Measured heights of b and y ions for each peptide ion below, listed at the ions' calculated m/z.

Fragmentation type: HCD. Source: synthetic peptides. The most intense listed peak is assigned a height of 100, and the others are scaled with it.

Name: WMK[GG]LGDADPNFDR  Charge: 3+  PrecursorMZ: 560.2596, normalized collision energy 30
175.12 11 y1
318.13 4 b2
324.66 64 y5^2
382.17 4 y6^2
423.20 1 b6^2
437.21 14 y3
458.72 2 b7^2
516.23 3 b8^2
551.26 24 y4
560.26 10 b3
648.31 100 y5
673.35 5 b4
681.33 5 y11^2
730.37 3 b5
746.85 2 y12^2
763.34 9 y6
834.37 4 y7
845.40 6 b6
916.43 3 b7
949.40 2 y8
1006.42 8 y9
1031.46 5 b8
1119.51 3 y10

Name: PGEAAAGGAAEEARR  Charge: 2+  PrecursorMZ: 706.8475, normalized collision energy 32
155.08 13 b2
175.12 65 y1
284.12 48 b3
355.16 48 b4
402.26 34 y3
426.20 36 b5
494.25 12 y10^2
497.24 21 b6
529.77 11 y11^2
531.30 26 y4
554.26 6 b7
565.29 100 y12^2
629.81 23 y13^2
658.32 30 y14^2
660.34 5 y5
682.32 6 b9
731.38 9 y6
859.44 10 y8
882.40 13 b11
916.46 32 y9
987.50 29 y10
1011.44 14 b12
1058.53 12 y11
1129.57 6 y12
1238.58 33 b14

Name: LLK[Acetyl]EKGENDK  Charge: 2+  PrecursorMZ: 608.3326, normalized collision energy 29
147.11 17 y1
227.18 17 b2
262.14 9 y2
376.18 13 y3
397.28 31 b3
495.25 100 y8^2
505.23 1 y4
526.32 11 b4
535.28 5 b9^2
551.79 78 y9^2
562.25 28 y5
654.42 2 b5
690.34 25 y6
819.38 45 y7
840.48 8 b7
954.53 5 b8
989.49 66 y8
1069.55 16 b9
1102.57 7 y9

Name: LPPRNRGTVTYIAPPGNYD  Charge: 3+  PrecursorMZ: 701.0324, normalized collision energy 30
134.04 3 y1
297.11 15 y2
546.82 2 b10^2
565.23 6 y5
628.35 11 b11^2
662.28 26 y6
684.89 26 b12^2
720.41 100 b13^2
733.32 1 y7
768.94 8 b14^2
845.97 11 b16^2
902.99 45 b17^2

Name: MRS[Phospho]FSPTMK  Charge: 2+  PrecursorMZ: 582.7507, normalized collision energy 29
147.11 100 y1
278.15 86 y2
288.15 18 b2
379.20 12 y3
444.18 9 b7^2
455.15 20 b3
476.25 76 y4
517.23 17 y8^2
563.29 17 y5
689.25 46 b5
710.35 30 y6
877.35 16 y7
887.35 64 b7
1018.39 42 b8

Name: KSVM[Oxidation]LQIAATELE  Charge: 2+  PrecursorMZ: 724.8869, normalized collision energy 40
148.06 100 y1
261.14 91 y2
315.20 4 b3
352.19 36 b6^2
408.74 9 b7^2
444.25 14 b8^2
462.24 12 b4
530.30 9 b10^2
575.32 19 b5
703.38 60 b6
816.46 65 b7
887.50 29 b8
958.54 19 b9
1059.59 10 b10
1188.63 7 b11

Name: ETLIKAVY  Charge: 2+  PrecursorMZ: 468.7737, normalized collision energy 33
182.08 100 y1
231.10 47 b2
281.15 9 y2
344.18 13 b3
352.19 2 y3
457.27 5 b4
480.28 56 y4
585.36 2 b5
593.37 31 y5
656.40 16 b6
706.45 18 y6
755.47 5 b7

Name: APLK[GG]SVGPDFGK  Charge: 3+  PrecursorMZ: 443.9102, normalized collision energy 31
147.11 18 y1
169.10 22 b2
204.13 22 y2
262.66 3 b4^2
282.14 50 y5^2
282.18 6 b3
310.66 26 y6^2
351.20 50 y3
384.22 3 b7^2
466.23 31 y4
524.32 7 b4
524.77 5 y9^2
563.28 51 y5
581.32 8 y10^2
611.35 11 b5
620.30 100 y6
629.84 9 y11^2
710.42 5 b6
719.37 13 y7
767.44 5 b7
806.40 21 y8
1048.54 3 y9

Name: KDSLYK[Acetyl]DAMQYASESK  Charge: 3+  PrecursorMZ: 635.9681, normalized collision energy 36
147.11 27 y1
234.14 77 y2
244.13 24 b2
331.16 2 b3
363.19 15 y3
389.21 4 b6^2
444.25 19 b4
446.72 15 b7^2
450.22 68 y4
521.26 78 y5
607.31 39 b5
684.32 100 y6
777.41 19 b6
812.38 40 y7
892.44 70 b7
943.42 29 y8
963.48 63 b8
1014.46 10 y9
1094.52 12 b9
1129.48 11 y10

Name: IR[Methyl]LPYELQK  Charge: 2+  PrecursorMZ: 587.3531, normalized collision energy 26
147.11 46 y1
275.17 26 y2
284.21 6 b2
388.26 29 y3
393.73 18 b6^2
397.29 7 b3
450.27 26 b7^2
514.30 9 b8^2
657.41 12 b5
777.41 10 y6
786.45 100 b6
890.50 8 y7
899.53 93 b7
1027.59 86 b8